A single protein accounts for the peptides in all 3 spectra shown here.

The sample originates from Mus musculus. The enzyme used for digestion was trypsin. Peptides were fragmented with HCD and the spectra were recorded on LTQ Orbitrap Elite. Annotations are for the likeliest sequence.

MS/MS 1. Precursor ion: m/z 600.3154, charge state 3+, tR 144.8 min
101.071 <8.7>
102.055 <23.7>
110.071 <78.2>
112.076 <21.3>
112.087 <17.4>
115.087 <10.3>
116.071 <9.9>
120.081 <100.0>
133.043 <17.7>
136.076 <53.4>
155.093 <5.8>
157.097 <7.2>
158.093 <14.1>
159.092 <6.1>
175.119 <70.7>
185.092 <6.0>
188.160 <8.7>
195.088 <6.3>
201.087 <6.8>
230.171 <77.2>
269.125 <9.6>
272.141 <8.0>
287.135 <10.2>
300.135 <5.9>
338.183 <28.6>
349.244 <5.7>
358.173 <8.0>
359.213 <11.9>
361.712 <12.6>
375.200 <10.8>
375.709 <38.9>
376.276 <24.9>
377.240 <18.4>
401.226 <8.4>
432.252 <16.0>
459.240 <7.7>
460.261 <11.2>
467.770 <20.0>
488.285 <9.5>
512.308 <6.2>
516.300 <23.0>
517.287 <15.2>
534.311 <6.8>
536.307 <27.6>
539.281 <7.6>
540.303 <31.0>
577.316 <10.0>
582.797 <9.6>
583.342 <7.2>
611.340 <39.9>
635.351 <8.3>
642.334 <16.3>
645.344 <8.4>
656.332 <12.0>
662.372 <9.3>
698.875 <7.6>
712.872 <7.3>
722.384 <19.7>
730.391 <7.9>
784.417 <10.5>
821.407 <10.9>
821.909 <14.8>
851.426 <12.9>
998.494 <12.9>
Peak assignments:
175.12  y1
375.20  y3
488.29  y4
635.35  y5
722.38  y6
851.43  y7
998.49  y8
359.21  b1
460.26  b2
517.29  b3
645.34  b4
401.23  b5 2+
539.28  b7 2+
582.80  b8 2+
656.33  b9 2+
712.87  b10 2+
158.09  y1-NH3
287.14  y2-NH3
358.17  y3-NH3
784.42  b5-NH3
101.07  Q immonium
102.06  E immonium
112.09  R-NH3 immonium
120.08  F immonium
230.17  tag ion
Hits:
- (tmt)-ETGQRFESFLAER	high, 99%

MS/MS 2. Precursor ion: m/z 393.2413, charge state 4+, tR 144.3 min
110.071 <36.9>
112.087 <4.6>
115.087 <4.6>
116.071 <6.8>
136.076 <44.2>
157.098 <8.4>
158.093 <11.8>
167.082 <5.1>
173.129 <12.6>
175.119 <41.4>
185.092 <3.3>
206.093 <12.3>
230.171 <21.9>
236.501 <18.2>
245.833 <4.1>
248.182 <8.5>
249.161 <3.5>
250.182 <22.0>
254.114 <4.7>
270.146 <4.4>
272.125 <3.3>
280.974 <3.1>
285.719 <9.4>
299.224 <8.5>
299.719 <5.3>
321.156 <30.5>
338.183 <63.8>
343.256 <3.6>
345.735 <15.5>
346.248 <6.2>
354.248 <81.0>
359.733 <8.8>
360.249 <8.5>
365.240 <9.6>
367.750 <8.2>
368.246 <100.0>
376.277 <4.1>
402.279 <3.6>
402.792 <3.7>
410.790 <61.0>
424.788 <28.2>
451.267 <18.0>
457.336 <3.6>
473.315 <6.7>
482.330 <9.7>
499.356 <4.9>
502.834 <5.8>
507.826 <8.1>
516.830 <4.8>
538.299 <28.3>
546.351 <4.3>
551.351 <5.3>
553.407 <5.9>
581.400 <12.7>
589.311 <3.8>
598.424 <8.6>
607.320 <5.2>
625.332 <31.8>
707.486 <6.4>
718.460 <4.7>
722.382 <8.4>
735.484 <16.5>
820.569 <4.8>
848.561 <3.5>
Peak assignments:
175.12  y1
338.18  y2
451.27  y3
538.30  y4
625.33  y5
722.38  y6
343.26  b1
499.36  b2
250.18  b2 2+
598.42  b3
299.72  b3 2+
735.48  b4
368.25  b4 2+
245.83  b4 3+
848.56  b5
424.79  b5 2+
473.32  b6 2+
516.83  b7 2+
158.09  y1-NH3
321.16  y2-NH3
607.32  y5-H2O
482.33  b2-NH3
581.40  b3-NH3
718.46  b4-NH3
359.73  b4-NH3 2+
507.83  b7-H2O 2+
707.49  a4
820.57  a5
157.10  PS-CO internal
167.08  PS-H2O internal
185.09  PS internal
254.11  PSS-H2O internal
272.13  PSS internal
110.07  H immonium
112.09  R-NH3 immonium
136.08  Y immonium
230.17  tag ion
Hits:
- (tmt)-LRVHLPSSIYR	high, 99%

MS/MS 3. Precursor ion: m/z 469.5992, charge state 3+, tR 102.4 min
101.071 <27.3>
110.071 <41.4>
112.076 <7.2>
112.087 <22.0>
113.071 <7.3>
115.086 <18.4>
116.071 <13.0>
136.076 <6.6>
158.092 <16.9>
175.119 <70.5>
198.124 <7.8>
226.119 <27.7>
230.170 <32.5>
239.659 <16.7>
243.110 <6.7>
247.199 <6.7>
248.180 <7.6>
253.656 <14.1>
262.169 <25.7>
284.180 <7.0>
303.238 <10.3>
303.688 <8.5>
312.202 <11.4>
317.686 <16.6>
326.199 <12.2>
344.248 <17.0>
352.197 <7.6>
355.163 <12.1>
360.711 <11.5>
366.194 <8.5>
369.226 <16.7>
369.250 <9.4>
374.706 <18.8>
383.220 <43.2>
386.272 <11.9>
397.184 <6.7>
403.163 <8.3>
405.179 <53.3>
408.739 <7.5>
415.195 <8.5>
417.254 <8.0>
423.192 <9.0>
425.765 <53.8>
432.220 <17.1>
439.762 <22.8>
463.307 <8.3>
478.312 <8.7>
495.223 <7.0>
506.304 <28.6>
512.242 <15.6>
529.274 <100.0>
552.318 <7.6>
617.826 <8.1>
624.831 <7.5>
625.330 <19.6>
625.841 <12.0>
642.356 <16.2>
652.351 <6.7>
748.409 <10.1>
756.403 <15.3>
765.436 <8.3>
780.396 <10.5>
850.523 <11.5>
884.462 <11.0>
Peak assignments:
175.12  y1
432.22  y3
529.27  y4
642.36  y5
756.40  y6
884.46  y7
386.27  b1
262.17  b2 2+
326.20  b3 2+
765.44  b4
383.22  b4 2+
439.76  b5 2+
552.32  b7 2+
158.09  y1-NH3
415.20  y3-NH3
512.24  y4-NH3
625.33  y5-NH3
506.30  b2-NH3
253.66  b2-NH3 2+
317.69  b3-NH3 2+
748.41  b4-NH3
374.71  b4-NH3 2+
198.12  PQ-CO internal
226.12  PQ internal
243.11  QN internal
355.16  PQE internal
101.07  Q immonium
110.07  H immonium
112.09  R-NH3 immonium
230.17  tag ion
Hits:
- (tmt)-RHQNLPQER	high, 99%

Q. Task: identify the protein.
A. Putative helicase MOV-10 (Mov10, P23249).

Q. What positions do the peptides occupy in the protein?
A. ETGQRFESFLAER (12-24), LRVHLPSSIYR (568-578), RHQNLPQER (978-986).

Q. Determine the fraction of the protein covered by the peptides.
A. They account for 33 of the protein's 1004 residues (3%).